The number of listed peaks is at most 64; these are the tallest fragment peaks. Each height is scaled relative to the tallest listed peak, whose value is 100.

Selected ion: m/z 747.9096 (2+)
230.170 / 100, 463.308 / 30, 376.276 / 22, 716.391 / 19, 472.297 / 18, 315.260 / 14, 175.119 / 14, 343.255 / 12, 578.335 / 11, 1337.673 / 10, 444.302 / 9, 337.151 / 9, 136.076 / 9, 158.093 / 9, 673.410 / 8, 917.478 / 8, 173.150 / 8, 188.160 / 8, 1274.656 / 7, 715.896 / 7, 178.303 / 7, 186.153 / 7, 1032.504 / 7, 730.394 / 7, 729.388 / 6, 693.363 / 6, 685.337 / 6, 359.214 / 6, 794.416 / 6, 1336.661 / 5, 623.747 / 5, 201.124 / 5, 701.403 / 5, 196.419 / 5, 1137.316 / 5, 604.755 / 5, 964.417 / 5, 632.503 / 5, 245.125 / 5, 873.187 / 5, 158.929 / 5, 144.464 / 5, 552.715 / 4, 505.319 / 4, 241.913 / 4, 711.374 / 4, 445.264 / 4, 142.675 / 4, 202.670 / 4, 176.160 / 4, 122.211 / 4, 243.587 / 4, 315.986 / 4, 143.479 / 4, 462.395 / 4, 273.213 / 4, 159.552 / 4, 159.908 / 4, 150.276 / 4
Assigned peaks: 376.276 [y1+ +K[TMT6plex]] | 463.308 [y2+ +S] | 578.335 [y3+ +D] | 693.363 [y4+ +D] | 794.416 [y5+ +T] | 343.255 [b1+ +[TMT6plex]-L] | 472.297 [b2+ +E] | 701.403 [b4+ +TQ] | 917.478 [b6+ +TD] | 1032.504 [b7+ +D] | 315.260 [a1+] | 444.302 [a2+] | 673.410 [a4+] | 230.170 [tag ion]
Likeliest peptide: [TMT6plex]-LETQTDDSK[TMT6plex] (0.99)
Modified residues: a TMT 6/10/11-plex tag on the N-terminus and a TMT 6/10/11-plex tag on K9 | Formula: C57[13C]8H109N13[15N]2O24 | Theoretical neutral mass: 1493.7979 Da | Precursor neutral mass: 1493.805 Da | Order taken from the database: T3-Q4

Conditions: Species sampled: Mus musculus. Recorded for this sample: material: spinal cord, Triton X-100 insoluble fraction; extract: 0.5% Triton X-100 insoluble fraction. The protease used was trypsin. MS/MS acquired on Orbitrap Fusion Lumos.